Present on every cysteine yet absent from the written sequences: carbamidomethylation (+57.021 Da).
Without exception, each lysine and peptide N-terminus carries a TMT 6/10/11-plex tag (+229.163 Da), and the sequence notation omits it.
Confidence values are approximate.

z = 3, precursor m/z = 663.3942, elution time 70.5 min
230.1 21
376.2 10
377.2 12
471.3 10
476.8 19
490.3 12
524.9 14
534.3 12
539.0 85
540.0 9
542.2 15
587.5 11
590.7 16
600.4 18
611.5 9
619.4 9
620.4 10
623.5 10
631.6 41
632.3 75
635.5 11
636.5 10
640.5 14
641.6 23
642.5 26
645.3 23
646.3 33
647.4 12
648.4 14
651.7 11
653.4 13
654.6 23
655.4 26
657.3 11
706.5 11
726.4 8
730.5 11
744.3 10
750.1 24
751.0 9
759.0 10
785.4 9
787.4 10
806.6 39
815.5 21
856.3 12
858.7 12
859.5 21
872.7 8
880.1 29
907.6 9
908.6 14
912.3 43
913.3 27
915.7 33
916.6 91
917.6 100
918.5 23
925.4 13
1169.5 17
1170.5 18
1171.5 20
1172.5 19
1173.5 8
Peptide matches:
- FLSAAKPAGASGLSPR (prob. 99%)
Formula: C84[13C]8H152N22[15N]2O24
Monoisotopic mass: 1987.1620 Da
Mass error: -0.6 ppm
Bond coverage: 13 of 15
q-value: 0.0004
Organism: Homo sapiens
Order taken from the database: A10-S11, L13-S14
Peak assignments: b1 377.2; b2 490.3; b6(2+) 539.0; b7(2+) 587.5; y11(2+) 635.5; b9-H2O(2+) 642.5; b4 648.4; b9(2+) 651.7; y13(2+) 706.5; b11(2+) 730.5; y8 744.3; y14(2+) or b12-H2O(2+) 750.1; b12(2+) 759.0; y15(2+) 806.6; y9 or b13(2+) 815.5; b14(2+) 859.5; b15(2+) 907.6; y10 912.3; y10+i 913.3

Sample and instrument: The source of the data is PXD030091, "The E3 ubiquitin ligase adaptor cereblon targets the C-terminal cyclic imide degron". Species listed for the study: Homo sapiens and Bos taurus. Conditions of this sample: strain: MM.1S; material: cells. Cleaved with trypsin. The fragmentation method was CID, and the measurements were made on Orbitrap Fusion Lumos. Fragment m/z values are accurate only to about 0.5.